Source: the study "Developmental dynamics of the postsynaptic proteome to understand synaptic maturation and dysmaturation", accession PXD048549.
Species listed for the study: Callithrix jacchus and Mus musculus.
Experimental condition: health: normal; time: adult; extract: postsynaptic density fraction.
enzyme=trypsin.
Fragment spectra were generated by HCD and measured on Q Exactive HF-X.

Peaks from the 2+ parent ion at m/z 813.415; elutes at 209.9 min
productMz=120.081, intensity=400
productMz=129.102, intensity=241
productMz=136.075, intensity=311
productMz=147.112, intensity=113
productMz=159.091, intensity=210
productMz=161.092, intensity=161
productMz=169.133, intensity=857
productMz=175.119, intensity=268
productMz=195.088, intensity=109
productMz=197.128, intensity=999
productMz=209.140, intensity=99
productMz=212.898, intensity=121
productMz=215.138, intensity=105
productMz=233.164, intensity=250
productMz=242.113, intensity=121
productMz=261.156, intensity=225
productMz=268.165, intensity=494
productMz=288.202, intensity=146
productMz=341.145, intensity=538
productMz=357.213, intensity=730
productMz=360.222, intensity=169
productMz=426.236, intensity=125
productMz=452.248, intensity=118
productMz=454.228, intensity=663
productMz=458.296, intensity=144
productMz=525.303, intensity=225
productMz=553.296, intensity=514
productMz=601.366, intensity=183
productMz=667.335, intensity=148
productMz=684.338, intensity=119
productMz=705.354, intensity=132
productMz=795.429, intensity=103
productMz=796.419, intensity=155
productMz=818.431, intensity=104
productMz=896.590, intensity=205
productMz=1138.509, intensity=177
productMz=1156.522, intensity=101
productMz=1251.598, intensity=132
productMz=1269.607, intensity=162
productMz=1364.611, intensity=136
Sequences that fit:
  GPSPLTMGAQDTLPVAA, probable
Modified residues: none; Formula: C70H116N18O24S; Monoisotopic mass: 1624.8131 Da; Share of listed intensity explained: 31%; Cleavages seen: 7 of 16; Observed mass: 1624.815 Da; Order not fixed by the main ion series: G1-S3, P4-L5, G8-T12, P14-V15
Assigned peaks:
productMz=120.081, intensity=400, assignment=unknown
productMz=129.102, intensity=241, assignment=unknown
productMz=136.075, intensity=311, assignment=unknown
productMz=147.112, intensity=113, assignment=unknown
productMz=159.091, intensity=210, assignment=unknown
productMz=161.092, intensity=161, assignment=y2
productMz=169.133, intensity=857, assignment=unknown
productMz=175.119, intensity=268, assignment=unknown
productMz=195.088, intensity=109, assignment=unknown
productMz=197.128, intensity=999, assignment=unknown
productMz=209.140, intensity=99, assignment=unknown
productMz=212.898, intensity=121, assignment=unknown
productMz=215.138, intensity=105, assignment=unknown
productMz=233.164, intensity=250, assignment=unknown
productMz=242.113, intensity=121, assignment=b3
productMz=261.156, intensity=225, assignment=unknown
productMz=268.165, intensity=494, assignment=internal PVA
productMz=288.202, intensity=146, assignment=unknown
productMz=341.145, intensity=538, assignment=unknown
productMz=357.213, intensity=730, assignment=y4
productMz=360.222, intensity=169, assignment=unknown
productMz=426.236, intensity=125, assignment=unknown
productMz=452.248, intensity=118, assignment=b5
productMz=454.228, intensity=663, assignment=unknown
productMz=458.296, intensity=144, assignment=unknown
productMz=525.303, intensity=225, assignment=a6
productMz=553.296, intensity=514, assignment=b6
productMz=601.366, intensity=183, assignment=unknown
productMz=667.335, intensity=148, assignment=unknown
productMz=684.338, intensity=119, assignment=b7
productMz=705.354, intensity=132, assignment=unknown
productMz=795.429, intensity=103, assignment=unknown
productMz=796.419, intensity=155, assignment=y8-18
productMz=818.431, intensity=104, assignment=unknown
productMz=896.590, intensity=205, assignment=unknown
productMz=1138.509, intensity=177, assignment=b12-18
productMz=1156.522, intensity=101, assignment=b12
productMz=1251.598, intensity=132, assignment=b13-18
productMz=1269.607, intensity=162, assignment=b13
productMz=1364.611, intensity=136, assignment=unknown